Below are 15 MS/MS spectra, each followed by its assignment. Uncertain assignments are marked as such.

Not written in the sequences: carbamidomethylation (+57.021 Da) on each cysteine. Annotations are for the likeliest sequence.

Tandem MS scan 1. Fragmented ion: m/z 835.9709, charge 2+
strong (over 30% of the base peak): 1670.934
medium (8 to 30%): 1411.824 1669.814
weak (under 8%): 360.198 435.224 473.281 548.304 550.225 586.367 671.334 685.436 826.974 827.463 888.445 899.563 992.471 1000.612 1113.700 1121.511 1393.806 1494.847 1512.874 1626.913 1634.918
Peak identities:
* 1670.934 = precursor
* 1411.824 = y13
* 1512.874 = y14
* 685.436 = y6
* 1000.612 = y8
* 586.367 = y5
* 826.974 = precursor-H2O++
* 473.281 = y4
* 827.463 = precursor-NH3++
* 360.198 = y3
* 1494.847 = y14-H2O
* 899.563 = y7
* 671.334 = b8
* 1113.700 = y9
* 1393.806 = y13-H2O
Ranking:
1) GTTPGGSITK[+86.0368]VLIANR | 90%
Elemental formula: C72H127N21O24; Precursor mass error: -5.4 ppm; Share of listed intensity explained: 85%; Taxon: Mus musculus

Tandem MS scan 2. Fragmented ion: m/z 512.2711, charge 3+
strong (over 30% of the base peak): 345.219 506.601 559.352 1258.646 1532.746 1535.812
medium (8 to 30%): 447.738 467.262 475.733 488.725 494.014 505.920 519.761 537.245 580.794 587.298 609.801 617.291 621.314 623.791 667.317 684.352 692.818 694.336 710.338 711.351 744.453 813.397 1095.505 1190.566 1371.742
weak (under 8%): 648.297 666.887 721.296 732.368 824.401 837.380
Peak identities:
* 559.352 = y4
* 1258.646 = y10
* 345.219 = y3
* 506.601 = precursor-NH3+++
* 1371.742 = y11
* 1190.566 = b9
* 813.397 = b7
* 667.317 = b6-NH3
* 684.352 = b6
* 621.314 = y10-NH3++
* 488.725 = b8++
Ranking:
1) YLVHGNEYK[+86.0368]AVR | 90%
Elemental formula: C70H107N19O20; Precursor mass error: -1.6 ppm; Share of listed intensity explained: 37%

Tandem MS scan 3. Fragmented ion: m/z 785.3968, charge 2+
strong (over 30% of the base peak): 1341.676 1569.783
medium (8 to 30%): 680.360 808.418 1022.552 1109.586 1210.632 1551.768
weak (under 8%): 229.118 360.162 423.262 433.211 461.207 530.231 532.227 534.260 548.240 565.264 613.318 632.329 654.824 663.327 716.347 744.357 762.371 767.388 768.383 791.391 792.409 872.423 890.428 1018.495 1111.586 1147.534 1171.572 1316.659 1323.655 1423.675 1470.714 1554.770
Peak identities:
* 1569.783 = precursor
* 1341.676 = y10
* 1210.632 = y9
* 1109.586 = y8
* 808.418 = y6
* 1022.552 = y7
* 680.360 = y5
* 1323.655 = y10-H2O
* 1470.714 = y11
* 663.327 = y5-NH3
* 423.262 = y3
* 762.371 = b6
* 461.207 = b4
* 890.428 = b7
* 229.118 = b2
* 360.162 = b3
* 1423.675 = b11
* 565.264 = b9-H2O++
* 530.231 = b5-H2O
* 548.240 = b5
* 534.260 = int(MTSK[+86.0368])
* 1018.495 = b8
* 744.357 = b6-H2O
* 791.391 = y6-NH3
* 1147.534 = b9
* 433.211 = a4
* 872.423 = b7-H2O
Ranking:
1) VEMTSK[+86.0368]QQEYLK | 90%
Elemental formula: C68H112N16O24S; Precursor mass error: +2.2 ppm; Share of listed intensity explained: 88%; Taxon: Mus musculus

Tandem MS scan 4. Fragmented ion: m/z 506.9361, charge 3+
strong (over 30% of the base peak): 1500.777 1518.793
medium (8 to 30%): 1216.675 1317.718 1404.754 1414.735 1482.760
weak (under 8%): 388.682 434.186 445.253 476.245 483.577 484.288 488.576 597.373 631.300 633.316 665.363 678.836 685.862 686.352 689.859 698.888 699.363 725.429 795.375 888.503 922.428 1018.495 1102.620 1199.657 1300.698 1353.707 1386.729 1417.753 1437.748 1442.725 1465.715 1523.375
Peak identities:
* 1518.793 = precursor
* 1317.718 = y10
* 1404.754 = y11
* 1216.675 = y9
* 597.373 = y5
* 484.288 = y4
* 725.429 = y6
* 631.300 = b5
* 1300.698 = y10-NH3
* 1102.620 = y8
* 888.503 = y7
* 922.428 = b7
* 1018.495 = b8-NH3
* 1386.729 = y11-H2O
* 1199.657 = y9-NH3
* 388.682 = b6-H2O++
Ranking:
1) NSTNK[+86.0368]YQLSIHK | 90%
Elemental formula: C66H107N19O22; Precursor mass error: +1.8 ppm; Share of listed intensity explained: 60%; Taxon: Mus musculus

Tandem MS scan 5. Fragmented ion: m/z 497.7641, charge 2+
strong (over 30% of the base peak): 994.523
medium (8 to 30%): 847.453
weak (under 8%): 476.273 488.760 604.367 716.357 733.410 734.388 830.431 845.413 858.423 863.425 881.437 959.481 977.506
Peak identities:
* 994.523 = precursor
* 733.410 = y5
* 604.367 = y4
* 488.760 = precursor-H2O++
* 476.273 = y3
Ranking:
1) NFEKDK[+86.0368]K | 30%
2) NFEKDKK[+86.0368] | 5%

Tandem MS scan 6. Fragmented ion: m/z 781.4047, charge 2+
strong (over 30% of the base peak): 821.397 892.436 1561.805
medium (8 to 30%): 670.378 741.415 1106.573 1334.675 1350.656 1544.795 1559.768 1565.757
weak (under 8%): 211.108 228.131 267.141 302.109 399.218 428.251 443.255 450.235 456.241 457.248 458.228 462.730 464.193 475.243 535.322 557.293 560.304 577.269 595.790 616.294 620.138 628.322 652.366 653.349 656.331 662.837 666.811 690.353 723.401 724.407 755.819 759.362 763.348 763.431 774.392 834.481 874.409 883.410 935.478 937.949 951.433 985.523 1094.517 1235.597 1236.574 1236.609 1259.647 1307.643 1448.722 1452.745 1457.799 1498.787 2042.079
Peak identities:
* 1561.805 = precursor
* 821.397 = y6
* 892.436 = y7
* 741.415 = b6
* 1334.675 = y10
* 670.378 = b5
* 1106.573 = y8
* 1448.722 = y11
* 874.409 = y7-H2O
* 456.241 = b4
* 464.193 = y3
* 652.366 = b5-H2O
* 1235.597 = y9
* 428.251 = a4
* 985.523 = b8
* 723.401 = b6-H2O
* 577.269 = y4
* 653.349 = b5-NH3
* 557.293 = int(NVEK[+86.0368])
* 228.131 = b2
* 211.108 = b2-NH3
Ranking:
1) LNVEK[+86.0368]APFLCER | 90%
Elemental formula: C69H112N18O21S; Precursor mass error: -1.4 ppm; Share of listed intensity explained: 62%; Taxon: Mus musculus

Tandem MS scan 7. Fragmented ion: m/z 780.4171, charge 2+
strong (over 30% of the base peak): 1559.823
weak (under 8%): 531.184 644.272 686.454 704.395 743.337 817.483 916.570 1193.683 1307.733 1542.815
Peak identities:
* 1559.823 = precursor
* 817.483 = y6
* 644.272 = b5
* 916.570 = y7
* 686.454 = y5
* 743.337 = b6
* 531.184 = b4
* 1307.733 = y10
Ranking:
1) HDDYLVMLK[+86.0368]AIR | 40%

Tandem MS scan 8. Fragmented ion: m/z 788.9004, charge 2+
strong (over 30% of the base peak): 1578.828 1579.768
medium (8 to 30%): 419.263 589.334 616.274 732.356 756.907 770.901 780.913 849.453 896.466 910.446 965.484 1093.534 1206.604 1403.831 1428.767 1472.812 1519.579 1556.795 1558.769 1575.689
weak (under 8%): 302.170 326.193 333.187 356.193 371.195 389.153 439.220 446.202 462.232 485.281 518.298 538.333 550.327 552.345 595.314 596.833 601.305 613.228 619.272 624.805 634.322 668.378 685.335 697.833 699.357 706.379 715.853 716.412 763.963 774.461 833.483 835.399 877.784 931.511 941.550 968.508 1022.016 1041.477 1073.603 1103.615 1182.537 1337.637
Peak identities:
* 589.334 = y4
* 849.453 = y6
* 732.356 = y11++
* 1206.604 = y9
* 1093.534 = y8
* 756.907 = precursor-CH4SO++
* 371.195 = b3
* 595.314 = b5-H2O
* 518.298 = y3
Ranking:
1) IQELEDM[+15.9949]LAK[+86.0368]ER | 40%

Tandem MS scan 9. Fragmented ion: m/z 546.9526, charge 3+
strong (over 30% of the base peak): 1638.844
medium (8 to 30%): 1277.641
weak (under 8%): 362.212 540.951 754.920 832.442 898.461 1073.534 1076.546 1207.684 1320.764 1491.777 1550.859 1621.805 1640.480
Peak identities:
* 1638.844 = precursor
* 1277.641 = y12
* 540.951 = precursor-H2O+++
* 1491.777 = y13
* 832.442 = y8
* 362.212 = b2
Ranking:
1) FK[+86.0368]MADKDGDLIATK | 40%

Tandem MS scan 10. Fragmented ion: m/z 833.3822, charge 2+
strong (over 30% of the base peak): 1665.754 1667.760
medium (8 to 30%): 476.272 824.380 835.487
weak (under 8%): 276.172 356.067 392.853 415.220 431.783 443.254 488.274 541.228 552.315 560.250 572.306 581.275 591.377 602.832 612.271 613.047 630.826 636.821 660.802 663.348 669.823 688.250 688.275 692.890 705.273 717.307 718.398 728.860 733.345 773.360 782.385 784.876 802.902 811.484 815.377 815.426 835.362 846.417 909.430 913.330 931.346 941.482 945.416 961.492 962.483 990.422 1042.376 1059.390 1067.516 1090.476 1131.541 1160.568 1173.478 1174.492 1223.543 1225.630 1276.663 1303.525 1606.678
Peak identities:
* 1665.754 = precursor
* 824.380 = precursor-H2O++
* 476.272 = y3
* 1223.543 = y9
* 717.307 = b12++
* 961.492 = y7
* 733.345 = y11++
* 718.398 = y5
* 705.273 = b6
* 612.271 = y9++
* 415.220 = y6-H2O++
* 931.346 = b8-NH3
* 1059.390 = b9-H2O
* 1173.478 = b10-NH3
Ranking:
1) EAELDM[+15.9949]NEELDKK[+86.0368] | 30%
2) EAELDM[+15.9949]NEELDK[+86.0368]K | 5%

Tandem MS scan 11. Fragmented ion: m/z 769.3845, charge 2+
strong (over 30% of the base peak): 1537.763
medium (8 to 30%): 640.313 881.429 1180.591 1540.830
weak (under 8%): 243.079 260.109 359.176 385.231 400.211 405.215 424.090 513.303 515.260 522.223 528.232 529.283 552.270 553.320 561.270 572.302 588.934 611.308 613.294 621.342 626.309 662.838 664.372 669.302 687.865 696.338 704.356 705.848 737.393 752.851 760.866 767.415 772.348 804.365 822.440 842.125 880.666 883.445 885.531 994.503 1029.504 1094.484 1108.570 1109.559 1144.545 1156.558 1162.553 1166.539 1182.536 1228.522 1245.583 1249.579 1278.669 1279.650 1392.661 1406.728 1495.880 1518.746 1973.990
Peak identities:
* 1537.763 = precursor
* 881.429 = y6
* 640.313 = b6-NH3
* 260.109 = b2
* 760.866 = precursor-NH3++
* 552.270 = y4
* 994.503 = y7
* 359.176 = b3
* 696.338 = b11++
* 1108.570 = y8
* 1278.669 = y10
* 1406.728 = y11
* 1245.583 = b10-NH3
* 1162.553 = y9-NH3
* 243.079 = b2-NH3
Ranking:
1) MQVANIDK[+86.0368]FEEK | 90%
Elemental formula: C67H108N16O23S; Precursor mass error: +3.3 ppm; Share of listed intensity explained: 50%; Taxon: Mus musculus

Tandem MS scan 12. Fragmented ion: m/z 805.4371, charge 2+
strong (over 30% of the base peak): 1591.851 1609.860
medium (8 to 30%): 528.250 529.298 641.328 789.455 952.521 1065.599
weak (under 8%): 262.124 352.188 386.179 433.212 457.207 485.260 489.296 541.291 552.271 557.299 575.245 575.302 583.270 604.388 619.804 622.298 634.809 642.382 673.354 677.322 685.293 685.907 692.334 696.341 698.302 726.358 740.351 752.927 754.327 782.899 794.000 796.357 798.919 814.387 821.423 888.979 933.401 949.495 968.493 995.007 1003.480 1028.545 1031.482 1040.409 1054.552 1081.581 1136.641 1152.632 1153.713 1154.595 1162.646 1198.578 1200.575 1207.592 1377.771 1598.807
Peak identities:
* 1609.860 = precursor
* 789.455 = y7
* 528.250 = b4-NH3
* 529.298 = y5
* 1065.599 = y9
* 952.521 = y8
* 641.328 = b5-NH3
* 968.493 = b7
* 821.423 = b6
* 457.207 = b3-NH3
* 1136.641 = y10
* 1081.581 = b8
* 642.382 = y6
* 541.291 = b8++
Ranking:
1) QMK[+86.0368]ALYFISPTPK | 75%

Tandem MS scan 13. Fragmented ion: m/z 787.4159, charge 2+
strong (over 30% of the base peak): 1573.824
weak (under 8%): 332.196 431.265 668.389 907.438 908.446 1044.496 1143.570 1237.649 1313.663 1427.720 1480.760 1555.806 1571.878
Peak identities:
* 1573.824 = precursor
* 1044.496 = y8
* 1427.720 = b12
* 1313.663 = y11
* 908.446 = y7 13C
* 1143.570 = y9
* 907.438 = y7
* 332.196 = b3
* 1237.649 = b11
* 431.265 = b4
Ranking:
1) LFAVVHFASHQW[+3.9949]K | 40%

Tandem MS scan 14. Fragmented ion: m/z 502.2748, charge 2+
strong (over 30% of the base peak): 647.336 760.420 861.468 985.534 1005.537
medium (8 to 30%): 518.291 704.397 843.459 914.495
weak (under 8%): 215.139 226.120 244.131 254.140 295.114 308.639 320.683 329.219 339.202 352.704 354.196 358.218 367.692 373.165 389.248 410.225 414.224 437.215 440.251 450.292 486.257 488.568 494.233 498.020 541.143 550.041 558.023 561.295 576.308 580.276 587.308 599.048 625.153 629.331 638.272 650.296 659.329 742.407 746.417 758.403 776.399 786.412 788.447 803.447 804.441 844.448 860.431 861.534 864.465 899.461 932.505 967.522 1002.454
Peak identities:
* 647.336 = y4
* 760.420 = y5
* 861.468 = y6
* 518.291 = y3
* 843.459 = y6-H2O
* 914.495 = y7-H2O
* 389.248 = y2
* 932.505 = y7
* 629.331 = y4-H2O
* 339.202 = b4-H2O
* 486.257 = b5
* 244.131 = b3
* 742.407 = y5-H2O
* 226.120 = b3-H2O
* 844.448 = y6-NH3
* 215.139 = int(TL)
Ranking:
1) AATLEEK[+86.0368]R | 90%
Elemental formula: C42H74N12O16; Precursor mass error: +0.5 ppm; Share of listed intensity explained: 59%; Taxon: Mus musculus

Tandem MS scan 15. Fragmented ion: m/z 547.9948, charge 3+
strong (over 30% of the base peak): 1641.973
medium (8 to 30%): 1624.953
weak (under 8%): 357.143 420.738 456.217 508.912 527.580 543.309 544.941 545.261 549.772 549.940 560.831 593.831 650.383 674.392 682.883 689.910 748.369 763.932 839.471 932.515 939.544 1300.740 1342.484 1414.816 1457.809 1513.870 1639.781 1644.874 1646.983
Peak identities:
* 1641.973 = precursor
* 1513.870 = y12
* 839.471 = y6
* 593.831 = y9++
* 543.309 = y8++
Ranking:
1) KTLITFVNKHLNK[+86.0368] | 20%
2) KTLITFVNK[+86.0368]HLNK | 20%

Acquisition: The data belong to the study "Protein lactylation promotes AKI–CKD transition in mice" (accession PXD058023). Organism of origin: Mus musculus. The protease used was trypsin. Spectra from timsTOF Pro. Note that fragments of known charge are reported as if singly charged.